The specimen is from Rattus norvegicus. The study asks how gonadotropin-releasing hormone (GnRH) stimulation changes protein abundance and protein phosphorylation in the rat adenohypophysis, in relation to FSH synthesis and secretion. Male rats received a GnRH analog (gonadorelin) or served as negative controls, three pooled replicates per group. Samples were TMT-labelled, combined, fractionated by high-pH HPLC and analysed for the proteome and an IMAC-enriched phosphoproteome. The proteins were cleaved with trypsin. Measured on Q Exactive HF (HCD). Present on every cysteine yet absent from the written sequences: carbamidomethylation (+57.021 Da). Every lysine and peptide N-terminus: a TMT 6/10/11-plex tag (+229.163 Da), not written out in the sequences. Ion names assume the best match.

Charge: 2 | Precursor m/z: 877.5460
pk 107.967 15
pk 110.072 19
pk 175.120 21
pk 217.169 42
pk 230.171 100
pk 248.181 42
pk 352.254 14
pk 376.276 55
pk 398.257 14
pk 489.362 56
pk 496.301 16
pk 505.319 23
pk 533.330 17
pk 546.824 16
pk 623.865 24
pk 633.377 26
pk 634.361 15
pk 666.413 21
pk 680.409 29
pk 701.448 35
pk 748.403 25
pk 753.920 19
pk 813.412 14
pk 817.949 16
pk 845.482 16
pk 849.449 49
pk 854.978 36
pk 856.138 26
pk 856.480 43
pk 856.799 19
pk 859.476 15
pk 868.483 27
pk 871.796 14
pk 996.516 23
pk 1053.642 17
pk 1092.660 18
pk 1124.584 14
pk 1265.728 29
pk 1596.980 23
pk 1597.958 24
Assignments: 376.276 is y1 +K; 489.362 is y2 +L; 701.448 is y4 +PD; 533.330 is b3 +GFV; 1053.642 is b5 +YK; 1265.728 is b7 +PD; 633.377 is b7^2; 230.171 is intact tag
Rank 1: GFVYKPDLK
Conf.: confident, 98%
Mods: only the fixed ones
Formula: C76[13C]12H139N14[15N]3O19
Calculated mass: 1753.0747 Da
Precursor mass error: +1.6 ppm
Bond coverage: 4 of 8
Protein: Fibrillin-1 (Fbn1, A6HPX0)
Position in protein: 796-804
Observed mass: 1753.077 Da
Stretches of unproven order: G1-V3, Y4-K5, P6-D7